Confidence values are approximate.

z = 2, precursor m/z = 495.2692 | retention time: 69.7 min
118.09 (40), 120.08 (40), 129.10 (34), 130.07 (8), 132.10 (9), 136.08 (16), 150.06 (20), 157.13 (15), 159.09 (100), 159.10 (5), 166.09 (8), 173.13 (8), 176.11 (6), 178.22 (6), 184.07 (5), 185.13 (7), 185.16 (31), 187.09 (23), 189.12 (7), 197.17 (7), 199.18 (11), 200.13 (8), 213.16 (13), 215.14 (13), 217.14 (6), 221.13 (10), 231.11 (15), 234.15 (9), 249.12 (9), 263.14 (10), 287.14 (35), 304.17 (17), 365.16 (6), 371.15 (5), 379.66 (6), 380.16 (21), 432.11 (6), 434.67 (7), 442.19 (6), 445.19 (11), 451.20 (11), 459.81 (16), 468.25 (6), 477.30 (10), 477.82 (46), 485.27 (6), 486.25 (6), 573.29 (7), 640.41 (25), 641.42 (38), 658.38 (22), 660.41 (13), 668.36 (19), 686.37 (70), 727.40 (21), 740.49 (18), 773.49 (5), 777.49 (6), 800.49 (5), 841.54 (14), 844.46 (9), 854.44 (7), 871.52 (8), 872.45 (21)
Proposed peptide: KLEDSLWV
Estimated probability: 0.99
Bonds covered: 4 of 7 | Protein match: 3-ketoacyl-CoA thiolase, mitochondrial (ACAA2, P42765) | Location: 143-150 | Observed mass: 988.524 Da | Residues whose order the peaks leave open: K1-D4
Annotated peaks:
- 118.09: y1
- 304.17: y2
- 486.25: b4
- 573.29: b5
- 686.37: b6
- 872.45: b7
- 468.25: b4-18
- 668.36: b6-18
- 854.44: b7-18
- 658.38: a6
- 844.46: a7
- 445.19: int LEDS
- 159.09: immonium W

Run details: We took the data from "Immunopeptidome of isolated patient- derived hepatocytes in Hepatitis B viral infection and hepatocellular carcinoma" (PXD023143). Sampled organism(s): Homo sapiens. The analysis was done without digesting the sample with a protease. Fragmentation was carried out by HCD, with Orbitrap Fusion Lumos as the instrument.